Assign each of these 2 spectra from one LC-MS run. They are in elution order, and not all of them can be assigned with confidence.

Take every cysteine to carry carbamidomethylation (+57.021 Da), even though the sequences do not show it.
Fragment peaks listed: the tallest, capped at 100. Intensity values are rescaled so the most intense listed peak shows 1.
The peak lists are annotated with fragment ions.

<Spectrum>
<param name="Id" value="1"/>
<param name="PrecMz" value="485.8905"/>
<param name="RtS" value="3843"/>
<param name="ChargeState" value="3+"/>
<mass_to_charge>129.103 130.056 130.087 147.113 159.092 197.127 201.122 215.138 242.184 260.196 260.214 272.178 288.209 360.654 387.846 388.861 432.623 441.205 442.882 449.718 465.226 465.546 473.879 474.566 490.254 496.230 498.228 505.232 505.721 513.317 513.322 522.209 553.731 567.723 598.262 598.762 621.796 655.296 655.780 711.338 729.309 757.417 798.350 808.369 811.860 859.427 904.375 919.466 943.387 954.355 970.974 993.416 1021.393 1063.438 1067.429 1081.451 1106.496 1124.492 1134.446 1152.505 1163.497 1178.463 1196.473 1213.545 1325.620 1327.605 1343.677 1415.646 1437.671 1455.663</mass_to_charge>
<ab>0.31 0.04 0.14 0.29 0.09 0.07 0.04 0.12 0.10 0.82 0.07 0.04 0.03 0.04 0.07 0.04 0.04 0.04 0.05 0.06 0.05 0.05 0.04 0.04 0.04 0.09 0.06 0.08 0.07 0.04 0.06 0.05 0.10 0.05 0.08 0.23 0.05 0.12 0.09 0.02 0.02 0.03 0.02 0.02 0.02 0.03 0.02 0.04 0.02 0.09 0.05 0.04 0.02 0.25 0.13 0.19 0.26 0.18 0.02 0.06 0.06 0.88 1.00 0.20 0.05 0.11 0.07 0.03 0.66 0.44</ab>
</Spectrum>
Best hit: no peptide assigned

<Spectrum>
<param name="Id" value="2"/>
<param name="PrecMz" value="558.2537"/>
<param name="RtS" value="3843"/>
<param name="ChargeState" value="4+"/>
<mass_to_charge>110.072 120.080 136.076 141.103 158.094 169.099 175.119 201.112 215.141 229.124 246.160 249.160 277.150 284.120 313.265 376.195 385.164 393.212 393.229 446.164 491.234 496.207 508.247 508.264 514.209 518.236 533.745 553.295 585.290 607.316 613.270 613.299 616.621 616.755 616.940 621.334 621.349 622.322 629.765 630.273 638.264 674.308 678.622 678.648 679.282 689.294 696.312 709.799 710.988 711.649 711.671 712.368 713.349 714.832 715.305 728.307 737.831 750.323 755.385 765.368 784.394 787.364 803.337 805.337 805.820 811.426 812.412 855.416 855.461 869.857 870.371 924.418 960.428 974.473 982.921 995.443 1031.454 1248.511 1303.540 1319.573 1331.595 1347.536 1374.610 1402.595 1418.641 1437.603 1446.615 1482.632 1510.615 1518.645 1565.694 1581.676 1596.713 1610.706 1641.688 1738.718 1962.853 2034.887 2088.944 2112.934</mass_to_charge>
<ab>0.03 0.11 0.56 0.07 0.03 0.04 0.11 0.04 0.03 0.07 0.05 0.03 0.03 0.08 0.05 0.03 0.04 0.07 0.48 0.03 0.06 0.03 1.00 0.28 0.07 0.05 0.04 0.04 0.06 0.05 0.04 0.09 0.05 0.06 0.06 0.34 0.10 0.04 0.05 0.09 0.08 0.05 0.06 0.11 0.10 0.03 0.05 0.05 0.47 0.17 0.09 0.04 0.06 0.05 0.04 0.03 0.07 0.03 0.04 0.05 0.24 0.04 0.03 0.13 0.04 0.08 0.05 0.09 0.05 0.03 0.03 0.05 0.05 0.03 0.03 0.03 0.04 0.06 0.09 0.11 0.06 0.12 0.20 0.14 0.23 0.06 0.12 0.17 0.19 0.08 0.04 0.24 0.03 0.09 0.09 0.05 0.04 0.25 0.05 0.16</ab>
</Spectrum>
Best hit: none found

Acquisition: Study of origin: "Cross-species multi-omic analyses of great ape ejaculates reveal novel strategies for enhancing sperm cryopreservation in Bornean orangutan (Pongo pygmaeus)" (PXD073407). Species in the dataset: Pan troglodytes and Pongo pygmaeus. Experimental condition: material: sperm cells. Proteolysis was carried out with trypsin. Note that the instrument was Orbitrap Fusion.